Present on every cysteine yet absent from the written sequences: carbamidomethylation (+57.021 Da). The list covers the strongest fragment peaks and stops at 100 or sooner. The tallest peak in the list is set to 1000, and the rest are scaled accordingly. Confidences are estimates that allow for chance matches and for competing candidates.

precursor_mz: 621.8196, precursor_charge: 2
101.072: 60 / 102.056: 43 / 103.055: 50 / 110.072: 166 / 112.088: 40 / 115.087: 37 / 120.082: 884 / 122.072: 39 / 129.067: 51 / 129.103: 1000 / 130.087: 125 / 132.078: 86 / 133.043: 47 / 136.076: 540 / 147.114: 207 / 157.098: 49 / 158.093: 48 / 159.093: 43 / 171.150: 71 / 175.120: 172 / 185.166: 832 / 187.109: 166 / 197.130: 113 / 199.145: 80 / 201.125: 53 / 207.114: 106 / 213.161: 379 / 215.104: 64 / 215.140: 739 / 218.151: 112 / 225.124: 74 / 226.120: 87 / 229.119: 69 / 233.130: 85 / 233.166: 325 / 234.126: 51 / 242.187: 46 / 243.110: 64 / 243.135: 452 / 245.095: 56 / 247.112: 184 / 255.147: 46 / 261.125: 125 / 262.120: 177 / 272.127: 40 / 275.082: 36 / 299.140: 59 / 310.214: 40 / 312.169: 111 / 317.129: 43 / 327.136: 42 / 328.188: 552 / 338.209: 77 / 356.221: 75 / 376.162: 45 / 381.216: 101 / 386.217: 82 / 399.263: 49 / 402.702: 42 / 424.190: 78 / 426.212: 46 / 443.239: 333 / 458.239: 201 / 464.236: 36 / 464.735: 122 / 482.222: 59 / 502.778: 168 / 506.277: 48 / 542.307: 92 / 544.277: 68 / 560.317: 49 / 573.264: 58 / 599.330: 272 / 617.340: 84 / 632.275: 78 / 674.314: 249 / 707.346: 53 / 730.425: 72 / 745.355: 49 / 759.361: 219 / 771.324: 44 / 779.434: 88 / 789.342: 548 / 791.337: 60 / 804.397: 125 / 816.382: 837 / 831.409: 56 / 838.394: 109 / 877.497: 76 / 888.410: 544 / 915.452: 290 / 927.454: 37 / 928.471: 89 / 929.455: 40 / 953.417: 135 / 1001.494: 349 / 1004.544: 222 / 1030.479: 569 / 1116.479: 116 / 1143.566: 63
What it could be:
* VLDVGCGVGGPGR, very strong
Modifications: only the fixed ones | Formula: C51H87N17O17S | Calculated mass: 1241.6187 Da | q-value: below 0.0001 | Taxon: Candida albicans | Order taken from the database: G10-G12
Fragment assignments: 816.382 y9, 185.166 a2, 1030.479 y11, 328.188 b3, 213.161 b2, 443.239 y5, 915.452 y10, 599.330 y7, 759.361 y8, 175.120 y1, 312.169 y3-NH3, 542.307 y6, 386.217 y4, 1143.566 y12, 158.093 y1-NH3, 133.043 imm(C(cam)), 426.212 y5-NH3, 317.129 internal VGC, 112.088 imm(R-NH3), 272.127 internal DVG, 275.082 internal GCG
Probable co-eluting peptide: EIIVDTDEGPR, charge 2, m/z 622.32; its peaks: 243.135 b2, 356.221 b3, 458.239 y4, 573.264 y5, 674.314 y6, 789.342 y7, 888.410 y8, 1001.494 y9

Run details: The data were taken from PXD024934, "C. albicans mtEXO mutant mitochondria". The specimen is from Candida albicans. Isolated mitochondria; filter-aided sample preparation with trypsin digestion on 30 kDa spin filters; LC-MS/MS on an LTQ Orbitrap Elite. The sample: material: isolated mitochondria; extract: FASP trypsin digest. Digestion was done with trypsin. Spectra were acquired by HCD fragmentation; the instrument was LTQ Orbitrap Elite.